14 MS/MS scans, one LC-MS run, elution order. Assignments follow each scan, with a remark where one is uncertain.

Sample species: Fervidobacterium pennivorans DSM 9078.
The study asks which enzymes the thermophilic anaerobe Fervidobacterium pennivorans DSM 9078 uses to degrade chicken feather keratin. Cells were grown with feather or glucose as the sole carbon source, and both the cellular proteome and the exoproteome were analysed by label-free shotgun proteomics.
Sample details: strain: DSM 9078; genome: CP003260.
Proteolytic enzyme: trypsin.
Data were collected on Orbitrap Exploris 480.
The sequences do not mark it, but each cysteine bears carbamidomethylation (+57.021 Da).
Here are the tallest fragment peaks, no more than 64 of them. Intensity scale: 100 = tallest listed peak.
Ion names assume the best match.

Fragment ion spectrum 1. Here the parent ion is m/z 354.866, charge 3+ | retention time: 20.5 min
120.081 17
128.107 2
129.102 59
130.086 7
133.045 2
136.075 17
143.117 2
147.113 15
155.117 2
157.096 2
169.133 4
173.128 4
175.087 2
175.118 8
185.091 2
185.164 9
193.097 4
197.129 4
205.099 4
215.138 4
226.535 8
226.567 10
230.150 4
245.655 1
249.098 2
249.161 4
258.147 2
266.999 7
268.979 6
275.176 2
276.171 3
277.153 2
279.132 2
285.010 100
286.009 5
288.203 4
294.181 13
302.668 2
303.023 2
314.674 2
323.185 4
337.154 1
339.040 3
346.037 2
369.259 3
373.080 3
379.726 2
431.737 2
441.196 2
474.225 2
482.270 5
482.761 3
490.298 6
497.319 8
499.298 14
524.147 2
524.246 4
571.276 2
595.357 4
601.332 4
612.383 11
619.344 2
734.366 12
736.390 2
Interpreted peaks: 120.081 is imm. F; 129.102 is y_1-H2O; 130.086 is y_1-NH3; 147.113 is y_1; 173.128 is a_2; 197.129 is y_3++; 245.655 is y_4++; 276.171 is y_2-H2O; 277.153 is y_2-NH3; 294.181 is y_2; 431.737 is y_7++; 441.196 is int(DEPV); 490.298 is y_4; 601.332 is y_5-H2O; 619.344 is y_5; 734.366 is y_6
Proposed peptide: VTKDEPVFK [99%]
Modifications: none | Chemical formula: C49H79N11O15 | Bonds covered: 7 of 8 | Measured neutral mass: 1061.576 Da | Peptide ends: one end was not made by the enzyme

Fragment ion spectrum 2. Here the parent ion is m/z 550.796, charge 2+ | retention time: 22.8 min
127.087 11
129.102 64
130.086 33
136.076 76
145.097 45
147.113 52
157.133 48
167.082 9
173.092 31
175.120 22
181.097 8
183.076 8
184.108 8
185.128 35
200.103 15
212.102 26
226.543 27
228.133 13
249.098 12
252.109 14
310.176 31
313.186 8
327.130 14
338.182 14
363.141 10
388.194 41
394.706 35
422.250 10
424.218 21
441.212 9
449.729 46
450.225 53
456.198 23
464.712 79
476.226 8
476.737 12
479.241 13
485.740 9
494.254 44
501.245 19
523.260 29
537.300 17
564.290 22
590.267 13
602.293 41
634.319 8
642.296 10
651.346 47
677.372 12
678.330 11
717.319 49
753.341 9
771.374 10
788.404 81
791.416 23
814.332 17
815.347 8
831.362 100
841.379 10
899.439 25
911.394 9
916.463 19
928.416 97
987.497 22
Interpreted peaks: 129.102 is y_1-H2O; 130.086 is y_1-NH3; 136.076 is imm. Y; 147.113 is y_1; 157.133 is a_2; 185.128 is b_2; 200.103 is int(AQ); 228.133 is int(NL); 252.109 is int(HN); 310.176 is y_2; 313.186 is b_3; 394.706 is y_6++; 424.218 is y_3; 450.225 is y_7-NH3++; 485.740 is y_8-NH3++; 494.254 is y_8++; 537.300 is y_4; 564.290 is b_5; 634.319 is y_5-NH3; 651.346 is y_5; 677.372 is b_6; 771.374 is y_6-NH3; 788.404 is y_6; 791.416 is b_7; 899.439 is y_7-NH3; 916.463 is y_7; 987.497 is y_8
Proposed peptide: IAQHNLNYK [99%]
Modifications: none | Chemical formula: C49H77N15O14 | Bonds covered: 8 of 8 | Measured neutral mass: 1099.577 Da | Peptide ends: one end was not made by the enzyme

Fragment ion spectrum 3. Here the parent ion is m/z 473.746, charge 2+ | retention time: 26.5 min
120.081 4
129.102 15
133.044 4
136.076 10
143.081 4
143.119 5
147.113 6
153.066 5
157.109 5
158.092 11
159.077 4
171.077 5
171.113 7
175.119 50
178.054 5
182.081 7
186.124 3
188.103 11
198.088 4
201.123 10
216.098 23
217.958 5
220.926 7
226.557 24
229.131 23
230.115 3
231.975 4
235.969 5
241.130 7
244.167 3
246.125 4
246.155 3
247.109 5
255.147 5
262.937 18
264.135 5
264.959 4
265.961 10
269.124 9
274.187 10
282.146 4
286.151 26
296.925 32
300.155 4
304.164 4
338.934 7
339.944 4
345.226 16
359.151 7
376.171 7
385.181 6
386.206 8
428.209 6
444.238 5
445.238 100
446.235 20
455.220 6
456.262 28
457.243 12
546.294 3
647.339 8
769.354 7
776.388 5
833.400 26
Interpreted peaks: 143.119 is a_2; 157.109 is y_1-H2O; 158.092 is y_1-NH3; 171.113 is b_2; 175.119 is y_1; 282.146 is b_3-H2O; 286.151 is y_2-H2O; 300.155 is b_3; 304.164 is y_2; 546.294 is y_4; 647.339 is y_5; 776.388 is y_6; 833.400 is y_7
Proposed peptide: IGETLEER [99%]
Modifications: none | Chemical formula: C39H67N11O16 | Bonds covered: 6 of 7 | Measured neutral mass: 945.477 Da | Peptide ends: one end was not made by the enzyme

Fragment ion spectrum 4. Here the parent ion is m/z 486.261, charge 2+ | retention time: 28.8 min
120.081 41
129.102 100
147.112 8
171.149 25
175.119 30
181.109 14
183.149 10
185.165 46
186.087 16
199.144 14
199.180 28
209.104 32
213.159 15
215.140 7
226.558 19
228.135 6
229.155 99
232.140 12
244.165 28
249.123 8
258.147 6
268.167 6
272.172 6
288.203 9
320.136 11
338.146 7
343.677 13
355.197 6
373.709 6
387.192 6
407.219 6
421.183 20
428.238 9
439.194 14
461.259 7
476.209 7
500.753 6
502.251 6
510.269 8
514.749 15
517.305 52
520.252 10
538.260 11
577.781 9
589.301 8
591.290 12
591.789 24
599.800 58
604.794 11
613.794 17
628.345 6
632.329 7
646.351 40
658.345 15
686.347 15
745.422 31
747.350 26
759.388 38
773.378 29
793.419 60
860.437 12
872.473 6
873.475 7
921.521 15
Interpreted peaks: 171.149 is a_2; 175.119 is y_1; 199.144 is b_2; 232.140 is y_2; 268.167 is b_3-H2O; 343.677 is y_6++; 387.192 is y_7++; 476.209 is y_4; 686.347 is y_6; 773.378 is y_7
Proposed peptide: VVSPIEDGR [85%]
Modifications: none | Chemical formula: C41H70N12O15 | Bonds covered: 5 of 8 | Measured neutral mass: 970.507 Da | Peptide ends: one end was not made by the enzyme

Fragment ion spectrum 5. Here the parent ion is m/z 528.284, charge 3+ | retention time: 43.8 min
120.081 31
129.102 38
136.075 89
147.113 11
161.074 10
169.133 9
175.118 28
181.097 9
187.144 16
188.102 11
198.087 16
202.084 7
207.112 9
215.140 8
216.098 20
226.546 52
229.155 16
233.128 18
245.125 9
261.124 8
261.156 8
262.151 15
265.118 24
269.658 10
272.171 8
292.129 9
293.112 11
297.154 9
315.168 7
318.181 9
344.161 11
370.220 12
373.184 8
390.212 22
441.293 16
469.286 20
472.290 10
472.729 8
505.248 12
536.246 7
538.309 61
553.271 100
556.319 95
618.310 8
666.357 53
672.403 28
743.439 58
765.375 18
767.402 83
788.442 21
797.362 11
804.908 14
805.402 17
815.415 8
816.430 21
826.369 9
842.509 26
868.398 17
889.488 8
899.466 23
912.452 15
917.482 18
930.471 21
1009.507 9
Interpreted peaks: 120.081 is b_2-NH3++; 136.075 is imm. Y; 175.118 is y_1; 187.144 is int(TI-CO); 188.102 is int(QS-CO); 198.087 is int(QS-H2O); 215.140 is int(TI); 216.098 is int(QS); 233.128 is int(PY-CO); 245.125 is y_2-NH3; 261.124 is int(PY); 262.151 is y_2; 265.118 is int(YT); 269.658 is b_6-H2O++; 292.129 is int(YQ); 318.181 is b_7-H2O++; 370.220 is b_4; 373.184 is y_3-NH3; 390.212 is y_3; 441.293 is a_5; 469.286 is b_5; 536.246 is y_4-NH3; 538.309 is b_6-H2O; 553.271 is y_4; 556.319 is b_6; 666.357 is y_5; 767.402 is y_6; 788.442 is a_8; 816.430 is b_8; 889.488 is a_9; 899.466 is b_9-H2O; 912.452 is y_7-H2O; 917.482 is b_9; 930.471 is y_7; 1009.507 is y_8-H2O
Proposed peptide: RVGGVSPYTIYQSR [99%]
Modifications: none | Chemical formula: C70H111N21O21 | Bonds covered: 10 of 13 | Measured neutral mass: 1581.830 Da | Peptide ends: one end was not made by the enzyme

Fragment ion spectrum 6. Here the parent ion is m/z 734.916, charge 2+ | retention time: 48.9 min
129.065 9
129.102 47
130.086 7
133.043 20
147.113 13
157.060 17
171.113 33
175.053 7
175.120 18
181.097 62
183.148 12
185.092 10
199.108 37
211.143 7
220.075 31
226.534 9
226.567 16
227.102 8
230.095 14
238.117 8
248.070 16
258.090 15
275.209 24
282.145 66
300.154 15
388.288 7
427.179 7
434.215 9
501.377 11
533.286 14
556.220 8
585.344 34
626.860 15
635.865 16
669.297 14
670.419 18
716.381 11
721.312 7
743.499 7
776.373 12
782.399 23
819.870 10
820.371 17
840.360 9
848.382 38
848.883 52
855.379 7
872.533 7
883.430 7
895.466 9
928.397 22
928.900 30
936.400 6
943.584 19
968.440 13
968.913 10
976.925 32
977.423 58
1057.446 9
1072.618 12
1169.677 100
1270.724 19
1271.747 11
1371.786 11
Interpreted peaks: 129.102 is y_1-H2O; 130.086 is y_1-NH3; 147.113 is y_1; 171.113 is a_2; 181.097 is b_2-H2O; 199.108 is b_2; 227.102 is int(PE); 275.209 is y_2; 282.145 is b_3-H2O; 300.154 is b_3; 388.288 is y_3; 427.179 is int(PEAE); 501.377 is y_4; 585.344 is y_10++; 626.860 is y_11-H2O++; 635.865 is y_11++; 743.499 is y_6; 855.379 is b_8; 872.533 is y_7; 943.584 is y_8; 968.440 is b_9; 1072.618 is y_9; 1169.677 is y_10; 1270.724 is y_11; 1371.786 is y_12
Proposed peptide: PTTPEAEEILIKK [99%]
Modifications: none | Chemical formula: C66H113N15O22 | Bonds covered: 12 of 12 | Measured neutral mass: 1467.817 Da | Peptide ends: one end was not made by the enzyme

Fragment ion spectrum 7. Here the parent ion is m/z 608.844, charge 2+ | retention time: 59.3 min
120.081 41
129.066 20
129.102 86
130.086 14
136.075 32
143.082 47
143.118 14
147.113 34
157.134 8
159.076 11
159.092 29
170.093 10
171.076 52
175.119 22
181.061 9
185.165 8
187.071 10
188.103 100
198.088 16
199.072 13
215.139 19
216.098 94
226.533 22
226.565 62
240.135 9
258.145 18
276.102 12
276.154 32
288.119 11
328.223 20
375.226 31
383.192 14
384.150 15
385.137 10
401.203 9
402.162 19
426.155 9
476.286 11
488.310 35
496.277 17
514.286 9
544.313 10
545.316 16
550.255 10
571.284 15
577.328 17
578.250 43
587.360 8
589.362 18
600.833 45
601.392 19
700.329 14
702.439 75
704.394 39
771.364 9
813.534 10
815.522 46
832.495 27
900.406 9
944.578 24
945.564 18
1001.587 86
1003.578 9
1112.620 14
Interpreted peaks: 129.102 is y_1-H2O; 130.086 is y_1-NH3; 147.113 is y_1; 159.076 is int(TG); 187.071 is int(GE); 188.103 is a_2; 198.088 is b_2-H2O; 199.072 is b_2-NH3; 215.139 is int(IT); 216.098 is b_2; 258.145 is y_2-H2O; 276.154 is y_2; 288.119 is int(TGE); 328.223 is int(ITI); 375.226 is y_3; 384.150 is b_4-H2O; 385.137 is b_4-NH3; 401.203 is int(TGEI); 402.162 is b_4; 488.310 is y_4; 601.392 is y_5; 702.439 is y_6; 815.522 is y_7; 1001.587 is y_9
Proposed peptide: NTGEITILVEK [99%]
Modifications: none | Chemical formula: C53H93N13O19 | Bonds covered: 8 of 10 | Measured neutral mass: 1215.673 Da | Peptide ends: one end was not made by the enzyme

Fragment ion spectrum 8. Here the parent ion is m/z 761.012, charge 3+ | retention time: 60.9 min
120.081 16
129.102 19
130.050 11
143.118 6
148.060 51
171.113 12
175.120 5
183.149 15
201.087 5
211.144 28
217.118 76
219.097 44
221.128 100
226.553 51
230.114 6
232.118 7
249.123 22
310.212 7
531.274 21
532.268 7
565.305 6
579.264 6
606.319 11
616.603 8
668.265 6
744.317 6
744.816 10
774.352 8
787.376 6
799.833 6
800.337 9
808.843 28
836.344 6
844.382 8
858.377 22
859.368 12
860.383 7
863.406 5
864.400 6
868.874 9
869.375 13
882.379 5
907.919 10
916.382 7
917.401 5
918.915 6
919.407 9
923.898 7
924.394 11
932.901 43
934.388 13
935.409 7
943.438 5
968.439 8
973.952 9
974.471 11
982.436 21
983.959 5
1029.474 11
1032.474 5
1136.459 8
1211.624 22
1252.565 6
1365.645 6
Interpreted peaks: 120.081 is imm. F; 130.050 is y_1-H2O; 148.060 is y_1; 201.087 is y_2-H2O; 219.097 is y_2; 221.128 is a_2; 249.123 is b_2; 787.376 is y_13++; 868.874 is b_14++; 869.375 is b_14++ isotope; 916.382 is b_8; 923.898 is b_15-H2O++; 924.394 is b_15-NH3++; 932.901 is b_15++; 982.436 is b_16++; 1029.474 is b_9; 1252.565 is y_10; 1365.645 is y_11
Proposed peptide: TFTQDDAHIFCREDQVVAE [99%]
Modifications: only the fixed ones | Chemical formula: C97H145N27O35S | Bonds covered: 9 of 18 | Measured neutral mass: 2280.014 Da | Peptide ends: one end was not made by the enzyme

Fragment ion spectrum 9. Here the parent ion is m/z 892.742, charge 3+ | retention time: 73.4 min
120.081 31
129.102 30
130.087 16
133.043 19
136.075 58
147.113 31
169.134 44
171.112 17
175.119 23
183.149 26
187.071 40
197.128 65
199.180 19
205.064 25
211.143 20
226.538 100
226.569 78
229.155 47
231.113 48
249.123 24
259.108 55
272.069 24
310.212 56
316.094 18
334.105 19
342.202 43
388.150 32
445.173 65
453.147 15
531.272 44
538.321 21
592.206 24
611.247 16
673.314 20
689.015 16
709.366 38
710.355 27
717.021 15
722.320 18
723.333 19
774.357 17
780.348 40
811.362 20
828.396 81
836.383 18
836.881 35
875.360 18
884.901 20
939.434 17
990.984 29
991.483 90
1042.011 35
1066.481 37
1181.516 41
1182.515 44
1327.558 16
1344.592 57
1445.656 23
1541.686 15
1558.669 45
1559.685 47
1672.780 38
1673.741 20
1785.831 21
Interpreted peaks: 120.081 is imm. F; 129.102 is y_1-H2O; 130.087 is y_1-NH3; 136.075 is imm. Y; 147.113 is y_1; 249.123 is a_2; 259.108 is b_2-H2O; 310.212 is int(PVL); 388.150 is b_3-H2O; 445.173 is b_4-H2O; 709.366 is y_5; 780.348 is y_12++; 836.881 is y_13++; 884.901 is y_14-NH3++; 939.434 is y_7; 991.483 is y_16++; 1042.011 is y_17++; 1182.515 is y_9; 1327.558 is y_10-H2O; 1541.686 is y_12-H2O; 1559.685 is y_12; 1672.780 is y_13; 1785.831 is y_14
Proposed peptide: EFEGMTPVLIDVYDQN[+0.9840]DNRYEK [15%]; alternatively EFEGMTPVLIDVYDQNDN[+0.9840]RYEK [10%]
These differ only in where the modification sits.
Measured neutral mass: 2675.204 Da

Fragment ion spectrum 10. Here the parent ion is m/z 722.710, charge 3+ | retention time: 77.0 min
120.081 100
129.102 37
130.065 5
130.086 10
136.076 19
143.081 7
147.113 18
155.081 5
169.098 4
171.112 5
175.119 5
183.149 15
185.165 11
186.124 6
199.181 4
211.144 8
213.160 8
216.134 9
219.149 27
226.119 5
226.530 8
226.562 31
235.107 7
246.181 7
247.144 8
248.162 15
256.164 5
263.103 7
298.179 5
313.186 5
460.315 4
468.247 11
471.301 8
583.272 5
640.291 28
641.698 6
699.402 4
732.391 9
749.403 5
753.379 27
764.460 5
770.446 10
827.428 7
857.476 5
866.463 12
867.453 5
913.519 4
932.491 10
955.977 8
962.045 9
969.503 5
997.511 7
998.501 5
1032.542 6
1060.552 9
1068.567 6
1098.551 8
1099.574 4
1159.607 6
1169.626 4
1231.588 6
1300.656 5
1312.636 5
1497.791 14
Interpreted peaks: 129.102 is y_1-H2O; 130.086 is y_1-NH3; 136.076 is imm. Y; 143.081 is b_2; 147.113 is y_1; 248.162 is y_2; 256.164 is b_3; 313.186 is b_4; 468.247 is y_4; 583.272 is y_5; 640.291 is y_6; 753.379 is y_7; 827.428 is y_16++; 866.463 is y_8; 955.977 is y_19++; 969.503 is b_11; 997.511 is y_9; 1068.567 is b_12; 1098.551 is y_10; 1169.626 is b_13; 1300.656 is b_14; 1312.636 is y_12; 1497.791 is y_14
Proposed peptide: AALGAEGVGKDVTMIIGN[+0.9840]GYTK [98%]
Modifications: deamidation on N18 | Chemical formula: C94H156N24O32S | Bonds covered: 16 of 21 | Measured neutral mass: 2165.108 Da

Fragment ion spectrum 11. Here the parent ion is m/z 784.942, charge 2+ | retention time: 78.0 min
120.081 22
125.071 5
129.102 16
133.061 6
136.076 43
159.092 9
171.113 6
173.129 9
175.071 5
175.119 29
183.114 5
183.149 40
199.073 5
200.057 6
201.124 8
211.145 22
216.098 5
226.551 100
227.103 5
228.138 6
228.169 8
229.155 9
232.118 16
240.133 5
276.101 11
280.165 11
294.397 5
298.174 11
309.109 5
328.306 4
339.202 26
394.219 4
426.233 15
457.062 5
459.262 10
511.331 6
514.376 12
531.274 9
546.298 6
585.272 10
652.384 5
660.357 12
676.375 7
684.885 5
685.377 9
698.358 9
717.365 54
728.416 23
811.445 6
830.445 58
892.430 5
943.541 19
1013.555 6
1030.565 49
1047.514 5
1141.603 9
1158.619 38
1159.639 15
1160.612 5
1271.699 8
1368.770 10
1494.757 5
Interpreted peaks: 173.129 is a_2; 175.119 is y_1; 183.114 is b_2-H2O; 201.124 is b_2; 280.165 is b_3-H2O; 298.174 is b_3; 339.202 is int(PLQ); 426.233 is int(SPLQ); 459.262 is y_4; 546.298 is y_5; 676.375 is y_13-NH3++; 684.885 is y_13++; 717.365 is y_7; 830.445 is y_8; 943.541 is y_9; 1013.555 is y_10-NH3; 1030.565 is y_10; 1141.603 is y_11-NH3; 1158.619 is y_11; 1271.699 is y_12; 1368.770 is y_13
Proposed peptide: LSPLQSLIGNSQGVR [99%]
Modifications: none | Chemical formula: C67H117N21O22 | Bonds covered: 10 of 14 | Measured neutral mass: 1567.869 Da | Peptide ends: one end was not made by the enzyme

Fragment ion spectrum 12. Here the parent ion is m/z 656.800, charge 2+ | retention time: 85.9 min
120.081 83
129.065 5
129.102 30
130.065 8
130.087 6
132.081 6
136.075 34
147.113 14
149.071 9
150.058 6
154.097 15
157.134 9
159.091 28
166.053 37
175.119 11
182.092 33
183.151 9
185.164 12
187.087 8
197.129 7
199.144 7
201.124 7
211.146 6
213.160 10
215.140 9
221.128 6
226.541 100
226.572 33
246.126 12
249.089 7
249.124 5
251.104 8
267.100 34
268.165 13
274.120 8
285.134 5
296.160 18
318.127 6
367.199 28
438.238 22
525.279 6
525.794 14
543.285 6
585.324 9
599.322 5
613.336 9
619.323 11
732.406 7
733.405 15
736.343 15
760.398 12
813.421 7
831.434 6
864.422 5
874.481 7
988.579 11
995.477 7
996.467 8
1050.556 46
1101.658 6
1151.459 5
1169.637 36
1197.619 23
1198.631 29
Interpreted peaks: 129.102 is y_1-H2O; 130.087 is y_1-NH3; 147.113 is y_1; 159.091 is imm. W; 201.124 is y_2-NH3; 318.127 is b_2; 367.199 is y_6++; 733.405 is y_6; 864.422 is y_7; 995.477 is y_8
Proposed peptide: WMMMCELIAK [60%]
Measured neutral mass: 1311.585 Da

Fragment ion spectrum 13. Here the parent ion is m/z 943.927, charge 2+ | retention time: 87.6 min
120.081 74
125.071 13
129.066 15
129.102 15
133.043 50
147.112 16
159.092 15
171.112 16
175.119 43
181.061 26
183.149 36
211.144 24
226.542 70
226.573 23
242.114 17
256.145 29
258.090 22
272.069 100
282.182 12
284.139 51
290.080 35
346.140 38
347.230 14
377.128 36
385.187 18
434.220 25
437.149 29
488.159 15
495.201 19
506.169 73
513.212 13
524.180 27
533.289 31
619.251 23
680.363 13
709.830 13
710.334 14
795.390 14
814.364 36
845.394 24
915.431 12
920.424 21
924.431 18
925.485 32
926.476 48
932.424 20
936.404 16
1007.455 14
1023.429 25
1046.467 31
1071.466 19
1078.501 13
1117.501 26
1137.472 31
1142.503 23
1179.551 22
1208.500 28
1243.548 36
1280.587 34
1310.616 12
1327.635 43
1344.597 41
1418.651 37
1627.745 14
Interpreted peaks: 120.081 is imm. F; 129.102 is y_1-H2O; 147.112 is y_1; 159.092 is imm. W; 242.114 is b_3-H2O; 347.230 is y_3; 385.187 is int(TPW); 533.289 is y_5; 680.363 is y_6; 795.390 is y_7; 814.364 is y_14++; 915.431 is y_16++; 924.431 is y_8; 1071.466 is y_9; 1078.501 is y_10-CH4SO; 1142.503 is y_10; 1179.551 is y_11-CH4SO; 1243.548 is y_11; 1344.597 is y_12; 1627.745 is y_14
Proposed peptide: GTTPWTTAM[+15.9949]EDFADSLK [99%]
Modifications: oxidation on M9 | Chemical formula: C82H123N19O30S | Bonds covered: 12 of 16 | Measured neutral mass: 1885.839 Da | Peptide ends: one end was not made by the enzyme

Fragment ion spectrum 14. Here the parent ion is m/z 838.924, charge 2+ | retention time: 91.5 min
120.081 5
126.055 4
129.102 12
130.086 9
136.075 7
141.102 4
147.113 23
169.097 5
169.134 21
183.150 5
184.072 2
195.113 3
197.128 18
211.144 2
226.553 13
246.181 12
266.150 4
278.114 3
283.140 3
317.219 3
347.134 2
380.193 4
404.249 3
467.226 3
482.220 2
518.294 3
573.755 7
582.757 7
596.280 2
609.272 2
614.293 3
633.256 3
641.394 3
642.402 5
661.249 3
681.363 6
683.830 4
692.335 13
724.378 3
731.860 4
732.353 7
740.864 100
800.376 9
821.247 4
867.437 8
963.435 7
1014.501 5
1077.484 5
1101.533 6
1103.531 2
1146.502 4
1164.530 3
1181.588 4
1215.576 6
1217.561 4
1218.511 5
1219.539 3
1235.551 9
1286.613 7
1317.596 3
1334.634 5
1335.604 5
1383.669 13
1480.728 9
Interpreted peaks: 120.081 is imm. F; 129.102 is y_1-H2O; 130.086 is y_1-NH3; 136.075 is imm. Y; 141.102 is int(PA-CO); 147.113 is y_1; 169.097 is int(PA); 169.134 is a_2; 195.113 is int(PP); 197.128 is b_2; 246.181 is y_2; 266.150 is int(PPA); 278.114 is int(YN); 283.140 is int(PAN); 317.219 is y_3; 380.193 is int(PPAN); 404.249 is y_4; 467.226 is int(PPANS); 518.294 is y_5; 614.293 is int(PPANSF); 681.363 is y_6; 683.830 is y_12-NH3++; 692.335 is y_12++; 731.860 is y_13-H2O++; 732.353 is y_13-NH3++; 740.864 is y_13++; 867.437 is y_7; 1014.501 is y_8; 1101.533 is y_9; 1215.576 is y_10; 1286.613 is y_11; 1383.669 is y_12; 1480.728 is y_13
Proposed peptide: PVPPANSFWYNSAVK [99%]
Modifications: none | Chemical formula: C80H113N19O21 | Bonds covered: 13 of 14 | Measured neutral mass: 1675.833 Da | Peptide ends: one end was not made by the enzyme